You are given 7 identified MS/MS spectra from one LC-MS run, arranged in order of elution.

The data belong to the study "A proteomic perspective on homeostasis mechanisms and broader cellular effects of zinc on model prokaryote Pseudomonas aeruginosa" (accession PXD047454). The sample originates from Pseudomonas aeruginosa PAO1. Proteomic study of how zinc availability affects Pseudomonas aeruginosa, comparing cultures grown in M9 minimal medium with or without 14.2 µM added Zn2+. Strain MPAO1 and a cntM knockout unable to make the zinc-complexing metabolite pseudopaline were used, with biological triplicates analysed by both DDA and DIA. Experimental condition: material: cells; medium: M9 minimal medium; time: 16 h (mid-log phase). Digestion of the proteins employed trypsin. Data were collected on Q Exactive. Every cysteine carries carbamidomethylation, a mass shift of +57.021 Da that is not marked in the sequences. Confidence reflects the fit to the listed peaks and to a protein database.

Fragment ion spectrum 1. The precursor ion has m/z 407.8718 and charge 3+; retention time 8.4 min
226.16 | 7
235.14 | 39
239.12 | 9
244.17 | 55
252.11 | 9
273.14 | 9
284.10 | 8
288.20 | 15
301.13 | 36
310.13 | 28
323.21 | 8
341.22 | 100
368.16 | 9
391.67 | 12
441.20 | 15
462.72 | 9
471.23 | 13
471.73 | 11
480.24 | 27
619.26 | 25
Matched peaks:
- y2 +PK, 244.17
- y3 +P, 341.22
- y8++, 480.24
- b7++, 441.20
- y2-H2O, 226.16
- y3-H2O, 323.21
- y8-H2O++, 471.23
- y8-NH3++, 471.73
- a2, 235.14
- int(HT), 239.12
- int(HN), 252.11
- int(YH-CO), 273.14
- int(YH), 301.13
- int(HTE), 368.16
Top hit: VYHTEHNPPK
ID confidence: fairly high
Precursor mass error: -0.2 ppm
Bonds covered: 3 of 9
Protein: Adenylate kinase (adk, Q9HXV4)
Position in protein: 132-141
Taxon: Pseudomonas aeruginosa

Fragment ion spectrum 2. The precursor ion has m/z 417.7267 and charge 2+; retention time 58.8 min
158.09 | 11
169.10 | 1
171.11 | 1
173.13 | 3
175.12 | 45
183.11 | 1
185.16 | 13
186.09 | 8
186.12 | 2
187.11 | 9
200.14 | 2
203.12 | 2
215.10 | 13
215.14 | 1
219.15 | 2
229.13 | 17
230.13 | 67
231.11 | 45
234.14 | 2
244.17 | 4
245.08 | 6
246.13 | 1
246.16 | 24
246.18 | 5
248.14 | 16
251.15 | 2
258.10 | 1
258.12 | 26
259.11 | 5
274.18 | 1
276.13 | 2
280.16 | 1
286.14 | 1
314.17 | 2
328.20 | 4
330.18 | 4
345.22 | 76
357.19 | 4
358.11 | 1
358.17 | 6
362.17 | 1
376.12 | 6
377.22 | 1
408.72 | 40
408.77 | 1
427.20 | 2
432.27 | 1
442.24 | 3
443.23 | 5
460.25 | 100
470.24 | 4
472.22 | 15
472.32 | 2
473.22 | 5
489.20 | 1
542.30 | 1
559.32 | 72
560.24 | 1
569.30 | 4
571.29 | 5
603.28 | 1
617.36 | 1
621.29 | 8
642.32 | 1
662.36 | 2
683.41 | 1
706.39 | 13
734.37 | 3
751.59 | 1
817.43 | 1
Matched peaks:
- y1 +R, 175.12
- y2 +A, 246.16
- y3 +V, 345.22
- y4 +D, 460.25
- y5 +V, 559.32
- y5++, 280.16
- y6 +F, 706.39
- b2 +QF, 276.13
- y1-NH3, 158.09
- y2-NH3, 229.13
- y3-NH3, 328.20
- y4-H2O, 442.24
- y4-NH3, 443.23
- y5-NH3, 542.30
- b2-H2O, 258.12
- b2-NH3, 259.11
- b3-H2O, 357.19
- b4-H2O, 472.22
- b5-H2O, 571.29
- b6-H2O, 642.32
- a2, 248.14
- precursor-H2O++, 408.72
- int(VA), 171.11
- int(VD-CO), 187.11
- int(VD), 215.10
- int(DVA), 286.14
- int(VDV), 314.17
Top hit: QFVDVAR
ID confidence: high
Precursor mass error: -0.8 ppm
Bonds covered: 6 of 6
Protein: Chaperone protein HtpG (htpG, Q9I3C5)
Position in protein: 485-491
Taxon: Pseudomonas aeruginosa

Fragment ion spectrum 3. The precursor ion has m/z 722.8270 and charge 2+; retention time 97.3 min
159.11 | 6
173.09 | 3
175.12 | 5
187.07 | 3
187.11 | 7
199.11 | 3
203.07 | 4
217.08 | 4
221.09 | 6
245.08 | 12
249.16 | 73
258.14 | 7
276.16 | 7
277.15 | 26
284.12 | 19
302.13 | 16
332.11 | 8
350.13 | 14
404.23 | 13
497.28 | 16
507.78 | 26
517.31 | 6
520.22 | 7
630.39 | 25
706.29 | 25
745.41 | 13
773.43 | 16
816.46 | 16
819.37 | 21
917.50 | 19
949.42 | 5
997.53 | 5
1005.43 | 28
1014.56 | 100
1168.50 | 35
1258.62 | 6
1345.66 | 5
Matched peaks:
- y2 +EK, 276.16
- y4 +ED, 520.22
- y6 +GE, 706.29
- y7 +L, 819.37
- y9 +GE, 1005.43
- y10 +Y, 1168.50
- b2 +YL, 277.15
- y2-H2O, 258.14
- a2, 249.16
- int(YGE), 350.13
Top hit: YLYGELGEEDEK
ID confidence: high
Precursor mass error: -0.8 ppm
Bonds covered: 6 of 11
Protein: Haem-oxygenase-associated N-terminal helices domain-containing protein (PA3518, Q9HY91)
Position in protein: 177-188
Taxon: Pseudomonas aeruginosa

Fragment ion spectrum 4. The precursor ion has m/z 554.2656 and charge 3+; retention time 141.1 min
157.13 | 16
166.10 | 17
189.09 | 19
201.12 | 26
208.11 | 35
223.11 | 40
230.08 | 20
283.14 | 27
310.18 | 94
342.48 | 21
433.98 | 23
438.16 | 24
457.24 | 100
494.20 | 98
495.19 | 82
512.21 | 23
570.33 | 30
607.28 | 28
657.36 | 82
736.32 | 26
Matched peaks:
- y2 +YK, 310.18
- y3 +F, 457.24
- y4 +L, 570.33
- y5 +S, 657.36
- b5, 512.21
- b2-H2O, 208.11
- b4-NH3, 438.16
- b5-H2O, 494.20
- b5-NH3, 495.19
- b6-H2O, 607.28
- b7-H2O, 736.32
- int(SL), 201.12
- int(ND), 230.08
Top hit: QPNDGIESYSLFYK
ID confidence: fairly high
Precursor mass error: -1.9 ppm
Bonds covered: 5 of 13
Protein: Lipid A deacylase PagL (pagL, Q9HVD1)
Position in protein: 157-170
Taxon: Pseudomonas aeruginosa

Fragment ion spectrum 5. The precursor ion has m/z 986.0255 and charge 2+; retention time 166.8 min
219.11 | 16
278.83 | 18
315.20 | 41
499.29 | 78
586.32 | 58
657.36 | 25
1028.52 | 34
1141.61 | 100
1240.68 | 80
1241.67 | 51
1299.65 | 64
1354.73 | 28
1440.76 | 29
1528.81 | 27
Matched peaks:
- y3 +PAK, 315.20
- y5 +PS, 499.29
- y6 +S, 586.32
- y7 +A, 657.36
- y10 +EEI, 1028.52
- y11 +L, 1141.61
- y12 +V, 1240.68
- b2 +AF, 219.11
Top hit: AFGPASSLVLEEIASPSPAK
ID confidence: fairly high
Precursor mass error: +0.2 ppm
Bonds covered: 8 of 19
Protein: Probable oxidoreductase (PA5234, Q9HTV6)
Position in protein: 8-27
Taxon: Pseudomonas aeruginosa

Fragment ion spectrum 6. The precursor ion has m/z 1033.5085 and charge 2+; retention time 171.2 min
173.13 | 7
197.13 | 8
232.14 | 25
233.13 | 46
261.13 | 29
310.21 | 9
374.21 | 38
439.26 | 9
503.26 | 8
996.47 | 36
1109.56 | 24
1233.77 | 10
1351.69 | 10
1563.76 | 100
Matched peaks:
- y2 +GR, 232.14
- y9, 996.47
- y10 +I, 1109.56
- y12 +EL, 1351.69
- y14 +PD, 1563.76
- b2 +M[Oxidation]L, 261.13
- b3 +L, 374.21
- b4 +E, 503.26
- b2-CH4SO, 197.13
- b3-CH4SO, 310.21
- a2, 233.13
Top hit: M[Oxidation]LLEPDELISIQSAYDGR
ID confidence: fairly high
Precursor mass error: -0.6 ppm
Bonds covered: 7 of 17
Protein: WG repeat-containing protein (PA3716, Q9HXS5)
Position in protein: 425-442
Taxon: Pseudomonas aeruginosa

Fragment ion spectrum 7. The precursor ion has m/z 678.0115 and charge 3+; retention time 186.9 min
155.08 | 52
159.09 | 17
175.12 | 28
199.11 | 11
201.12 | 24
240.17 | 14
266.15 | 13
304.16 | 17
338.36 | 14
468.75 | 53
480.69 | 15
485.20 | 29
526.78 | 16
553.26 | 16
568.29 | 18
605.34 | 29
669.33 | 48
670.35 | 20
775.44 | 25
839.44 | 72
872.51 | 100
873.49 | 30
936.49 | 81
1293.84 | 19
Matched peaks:
- y1 +R, 175.12
- y4 +FM[Oxidation]V, 568.29
- y5 +T, 669.33
- y7 +GL, 839.44
- y8 +P, 936.49
- y8++, 468.75
- y7-CH4SO, 775.44
Top hit: YDLNLASYGVPGLTFM[Oxidation]VR
ID confidence: fairly high
Precursor mass error: -0.4 ppm
Bonds covered: 5 of 17
Protein: Porin D (oprD, P32722)
Position in protein: 343-360
Taxon: Pseudomonas aeruginosa